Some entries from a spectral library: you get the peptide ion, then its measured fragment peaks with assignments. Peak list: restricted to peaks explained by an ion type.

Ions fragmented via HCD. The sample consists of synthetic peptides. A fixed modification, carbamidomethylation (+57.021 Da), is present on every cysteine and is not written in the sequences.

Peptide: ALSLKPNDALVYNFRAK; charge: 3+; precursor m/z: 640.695
120.081, 80 <Imm-F>
129.102, 447 <y1-H2O>
136.076, 224 <Imm-Y>
147.113, 50 <y1>
157.133, 390 <a2>
185.128, 178 <b2>
242.186, 43 <internal LK>
254.150, 95 <b3-H2O>
272.160, 110 <b3>
327.130, 77 <internal PND>
367.237, 72 <b4-H2O>
398.167, 100 <internal PNDA>
399.716, 106 <y6++>
420.236, 87 <b8++>
449.250, 76 <y7++>
455.753, 46 <b9++>
511.251, 85 <internal PNDAL>
521.320, 115 <y4>
618.339, 72 <y5-NH3>
635.363, 356 <y5>
704.372, 230 <y12++>
768.419, 143 <y13++>
781.399, 124 <y6-NH3>
798.425, 999 <y6>
839.461, 257 <b8>
868.479, 105 <y15++>
880.466, 61 <y7-NH3>
897.494, 505 <y7>
910.498, 352 <b9>
1010.579, 149 <y8>
1023.583, 199 <b10>
1081.610, 46 <y9>
1407.736, 179 <y12>
Estimated probability: 0.99